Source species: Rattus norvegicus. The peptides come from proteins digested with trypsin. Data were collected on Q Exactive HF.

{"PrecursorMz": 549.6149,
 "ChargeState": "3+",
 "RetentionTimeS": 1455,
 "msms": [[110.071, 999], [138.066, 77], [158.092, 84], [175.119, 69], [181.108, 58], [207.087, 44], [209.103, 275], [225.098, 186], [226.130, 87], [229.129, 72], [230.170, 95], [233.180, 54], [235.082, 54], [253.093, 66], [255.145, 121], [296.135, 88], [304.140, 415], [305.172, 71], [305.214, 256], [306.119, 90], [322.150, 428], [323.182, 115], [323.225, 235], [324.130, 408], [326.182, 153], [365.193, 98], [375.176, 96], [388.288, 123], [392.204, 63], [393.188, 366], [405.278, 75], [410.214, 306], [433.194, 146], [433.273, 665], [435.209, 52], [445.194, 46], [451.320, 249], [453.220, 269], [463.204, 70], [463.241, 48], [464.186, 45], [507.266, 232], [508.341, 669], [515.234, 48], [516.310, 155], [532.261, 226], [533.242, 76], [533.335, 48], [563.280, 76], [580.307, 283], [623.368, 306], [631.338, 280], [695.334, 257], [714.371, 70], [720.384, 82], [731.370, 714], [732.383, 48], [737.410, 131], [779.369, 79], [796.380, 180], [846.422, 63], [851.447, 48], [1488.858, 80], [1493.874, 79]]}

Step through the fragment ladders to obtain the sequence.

Charge 3+ and m/z 549.6149 put the neutral mass of the precursor at 1645.823 Da.

Start at 19.018 (water plus a proton) and follow the y series from the C-terminus:
y1 451.320: +432.302 = K(+304.21)
y2 508.341: +57.021 = G
y3 623.368: +115.027 = D
y4 737.410: +114.042 = N
y5 851.447: +114.037 = N
Last y ion to MH+: 795.38 = a gap of unknown composition

The b ladder begins at 1.007 (a proton) and is read from the N-terminus:
b1 433.273: +432.266 = Q with the terminal +304.21
b2 580.307: +147.034 = M(+15.99)
b3 695.334: +115.027 = D
b4 796.380: +101.046 = T

matched_peptide = (+304.21)-QM(+15.99)DTNNDGK(+304.21); calculated_mass = 1645.823 Da.

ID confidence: secure, 99%
Peak identities: 508.34 (y2), 433.27 (b1), 623.37 (y3), 580.31 (b2), 631.34 (b3-CH4SO), 695.33 (b3), 305.21 (cleaved tag), 451.32 (y1), 796.38 (b4), 516.31 (b2-CH4SO), 737.41 (y4), 720.38 (y4-NH3), 563.28 (b2-NH3), 405.28 (a1), 846.42 (b5-CH4SO), 851.45 (y5), 732.38 (b4-CH4SO)